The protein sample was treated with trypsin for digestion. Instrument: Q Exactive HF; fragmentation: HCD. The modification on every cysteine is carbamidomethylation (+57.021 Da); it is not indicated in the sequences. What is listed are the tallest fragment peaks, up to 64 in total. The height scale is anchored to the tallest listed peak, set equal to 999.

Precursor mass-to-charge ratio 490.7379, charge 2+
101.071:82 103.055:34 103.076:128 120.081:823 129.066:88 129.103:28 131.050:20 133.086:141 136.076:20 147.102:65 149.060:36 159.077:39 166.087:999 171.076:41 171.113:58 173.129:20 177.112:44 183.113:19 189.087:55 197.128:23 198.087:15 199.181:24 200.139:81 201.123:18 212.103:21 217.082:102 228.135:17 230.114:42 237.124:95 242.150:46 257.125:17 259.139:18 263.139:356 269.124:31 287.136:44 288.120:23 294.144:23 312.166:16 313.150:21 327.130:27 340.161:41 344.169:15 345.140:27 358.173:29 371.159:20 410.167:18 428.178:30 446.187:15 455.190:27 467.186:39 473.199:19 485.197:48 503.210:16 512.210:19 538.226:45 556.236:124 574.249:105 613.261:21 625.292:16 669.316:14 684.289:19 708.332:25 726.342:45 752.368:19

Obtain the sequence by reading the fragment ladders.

With m/z 490.7379 and charge 2+, the precursor has a neutral mass of 979.461 Da.

y ions in order from the C-terminus, measured from water plus a proton (19.018):
y1 166.087: +147.069 = F
y2 237.124: +71.037 = A
y3 294.144: +57.020 = G
Last y -> MH+ (whole peptide): 686.32 = a stretch of undetermined residues

b series, N-terminal end first, starting from the mass of a proton (1.007):
b2 217.082: +216.075 = a gap, perhaps D + T, or E + S
b3 288.120: +71.038 = A
b4 345.140: +57.020 = G
b5 446.187: +101.047 = T
b6 503.210: +57.023 = G
b7 574.249: +71.039 = A

Between the cleavages of b 574.249 and y 294.144, by the precursor mass: 113.08 = L/I

Partial sequence: [216.075]AGTGALGAF. L stands for leucine or isoleucine, which have the same mass.

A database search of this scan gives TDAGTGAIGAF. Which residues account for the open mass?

216.075 Da is TD, whose residues add up to 216.075.
The whole peptide comes to 979.461 Da, against 979.461 measured.

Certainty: 99%
Identified fragments: 166.087 -> y1+, 237.124 -> y2+, 294.144 -> y3+, 217.082 -> b2+, 288.120 -> b3+, 345.140 -> b4+, 446.187 -> b5+, 503.210 -> b6+, 574.249 -> b7+, 327.130 -> b4-H2O+, 428.178 -> b5-H2O+, 485.197 -> b6-H2O+, 556.236 -> b7-H2O+, 669.316 -> b8-H2O+, 726.342 -> b9-H2O+, 189.087 -> a2+, 101.071 -> int. AG-CO, 129.066 -> int. AG, 159.077 -> int. GT, 171.113 -> int. IG, 212.103 -> int. AGT-H2O, 230.114 -> int. AGT, 242.150 -> int. GAI, 287.136 -> int. AGTG, 120.081 -> imm F